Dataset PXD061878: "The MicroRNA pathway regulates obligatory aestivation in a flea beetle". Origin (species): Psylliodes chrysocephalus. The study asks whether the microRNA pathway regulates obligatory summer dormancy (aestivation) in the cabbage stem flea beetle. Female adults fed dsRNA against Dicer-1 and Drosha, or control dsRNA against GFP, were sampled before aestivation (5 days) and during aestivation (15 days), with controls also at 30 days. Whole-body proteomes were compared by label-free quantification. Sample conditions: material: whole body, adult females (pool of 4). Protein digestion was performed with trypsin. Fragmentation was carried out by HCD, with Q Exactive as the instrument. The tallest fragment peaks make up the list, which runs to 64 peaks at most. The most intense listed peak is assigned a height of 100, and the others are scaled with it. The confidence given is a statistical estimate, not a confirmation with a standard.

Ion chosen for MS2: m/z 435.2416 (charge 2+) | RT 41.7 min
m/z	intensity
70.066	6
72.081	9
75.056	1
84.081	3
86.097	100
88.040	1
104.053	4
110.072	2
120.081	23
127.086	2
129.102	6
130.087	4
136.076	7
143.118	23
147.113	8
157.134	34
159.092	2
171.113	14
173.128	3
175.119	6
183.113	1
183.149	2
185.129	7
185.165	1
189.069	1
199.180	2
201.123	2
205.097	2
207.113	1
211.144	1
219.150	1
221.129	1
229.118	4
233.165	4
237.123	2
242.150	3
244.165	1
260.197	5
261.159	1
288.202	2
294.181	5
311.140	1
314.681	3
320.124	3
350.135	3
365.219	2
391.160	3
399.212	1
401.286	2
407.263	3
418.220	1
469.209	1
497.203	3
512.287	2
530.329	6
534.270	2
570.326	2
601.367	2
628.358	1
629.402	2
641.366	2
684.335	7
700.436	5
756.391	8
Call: LN[+0.9840]AYFLK, probability 0.95
PTMs: deamidation on N2; Molecular formula: C43H64N8O11; Precursor mass error: -0.9 ppm; Bonds covered: 6 of 6
Identified fragments: {"K-NH3 immonium": 84.08, "L/I immonium": 86.10, "F immonium": 120.08, "y1-H2O": 129.10, "y1-NH3": 130.09, "Y immonium": 136.08, "y1": 147.11, "a2": 201.12, "b2": 229.12, "FL-CO internal": 233.17, "y2": 260.20, "FL internal": 261.16, "YF internal": 311.14, "N[+0.9840]AY internal": 350.14, "y3": 407.26, "N[+0.9840]AYF internal": 497.20, "y4": 570.33, "y5": 641.37, "y6": 756.39}